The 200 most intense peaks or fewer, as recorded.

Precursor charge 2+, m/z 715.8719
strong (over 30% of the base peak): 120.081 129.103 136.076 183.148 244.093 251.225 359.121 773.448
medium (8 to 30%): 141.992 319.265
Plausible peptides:
#1 NEDVTVLEAELAK: 0.90
Modifications: none | Calculated monoisotopic mass: 1429.7300 Da | Explained intensity: 52% | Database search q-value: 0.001 | Neutral mass: 1429.729 Da
Marked peaks:
y1-H2O 129.103
b2 244.093
b3 359.121
y7 773.448

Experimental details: Sample details: material: conidial surface peptides (trypsin shaving); medium: potato dextrose agar. Digestion protease: trypsin. The mass spectrometer used for acquisition was Q Exactive HF.